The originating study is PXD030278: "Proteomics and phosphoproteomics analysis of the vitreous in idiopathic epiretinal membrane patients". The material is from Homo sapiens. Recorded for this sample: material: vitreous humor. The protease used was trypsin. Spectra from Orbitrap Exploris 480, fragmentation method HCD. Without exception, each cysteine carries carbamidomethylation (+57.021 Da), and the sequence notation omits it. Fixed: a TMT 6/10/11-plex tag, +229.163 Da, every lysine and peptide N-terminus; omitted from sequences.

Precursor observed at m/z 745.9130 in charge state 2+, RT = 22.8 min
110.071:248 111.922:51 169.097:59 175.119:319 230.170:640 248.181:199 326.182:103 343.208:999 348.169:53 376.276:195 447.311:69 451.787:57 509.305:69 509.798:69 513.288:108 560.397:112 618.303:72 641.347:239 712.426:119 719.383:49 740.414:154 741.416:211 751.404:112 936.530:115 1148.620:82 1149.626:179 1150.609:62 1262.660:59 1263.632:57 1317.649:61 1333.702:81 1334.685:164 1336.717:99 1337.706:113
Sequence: GPEQVPVPDPAR (prob. 99%)
Modifications: only the fixed ones
Intensity explained: 54%
Neutral mass: 1489.811 Da
Residues the ladder does not order: G1-E3, P6-V7, P8-D9, P10-A11
Fragment matches: 169.10 internal-PA | 175.12 y1 | 230.17 whole tag | 326.18 y3-NH3 | 343.21 y3 | 513.29 b3 | 641.35 b4 | 740.41 b5 | 751.40 y7 | 936.53 b7 | 1148.62 b9